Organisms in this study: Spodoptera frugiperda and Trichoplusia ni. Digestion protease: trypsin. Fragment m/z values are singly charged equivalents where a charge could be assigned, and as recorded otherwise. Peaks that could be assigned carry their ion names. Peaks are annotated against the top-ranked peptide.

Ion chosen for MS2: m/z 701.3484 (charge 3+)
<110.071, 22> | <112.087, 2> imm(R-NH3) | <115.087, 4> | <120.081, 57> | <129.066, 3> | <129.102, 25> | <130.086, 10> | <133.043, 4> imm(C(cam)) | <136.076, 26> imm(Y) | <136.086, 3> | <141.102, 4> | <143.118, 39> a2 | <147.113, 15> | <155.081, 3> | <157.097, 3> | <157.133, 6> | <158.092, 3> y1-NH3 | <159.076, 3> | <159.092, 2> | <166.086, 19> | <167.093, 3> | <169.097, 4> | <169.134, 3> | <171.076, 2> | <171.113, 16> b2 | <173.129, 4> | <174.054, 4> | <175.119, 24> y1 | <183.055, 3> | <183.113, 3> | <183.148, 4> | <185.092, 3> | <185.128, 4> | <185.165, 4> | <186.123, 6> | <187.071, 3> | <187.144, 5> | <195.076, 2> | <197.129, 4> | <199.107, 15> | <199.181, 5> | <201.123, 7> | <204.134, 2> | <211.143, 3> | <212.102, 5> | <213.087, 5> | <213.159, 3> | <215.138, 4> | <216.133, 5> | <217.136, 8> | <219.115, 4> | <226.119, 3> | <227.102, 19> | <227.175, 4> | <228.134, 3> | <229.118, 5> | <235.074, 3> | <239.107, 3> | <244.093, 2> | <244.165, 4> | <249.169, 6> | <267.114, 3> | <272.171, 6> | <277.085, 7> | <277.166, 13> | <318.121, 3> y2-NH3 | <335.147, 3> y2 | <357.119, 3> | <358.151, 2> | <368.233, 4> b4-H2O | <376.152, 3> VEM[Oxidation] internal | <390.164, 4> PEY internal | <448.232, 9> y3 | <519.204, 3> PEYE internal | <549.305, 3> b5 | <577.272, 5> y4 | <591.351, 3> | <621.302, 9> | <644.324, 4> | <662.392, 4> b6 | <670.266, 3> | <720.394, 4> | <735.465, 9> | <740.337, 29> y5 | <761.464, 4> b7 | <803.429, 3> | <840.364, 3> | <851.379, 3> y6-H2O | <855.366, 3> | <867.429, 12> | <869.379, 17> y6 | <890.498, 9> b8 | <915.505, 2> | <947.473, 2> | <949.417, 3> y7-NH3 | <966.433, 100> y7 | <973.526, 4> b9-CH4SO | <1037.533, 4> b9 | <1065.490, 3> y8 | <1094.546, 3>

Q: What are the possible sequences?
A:
#1 AVSKYLVEM[Oxidation]VPEYELC[Carbamidomethyl]R (prob. 99%)

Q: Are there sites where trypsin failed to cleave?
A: Missed cleavages: 1; C-terminal to K4.

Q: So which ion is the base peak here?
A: That's y7 at m/z 966.433, in other words the last 7 residues (PEYELCR), charge 1+.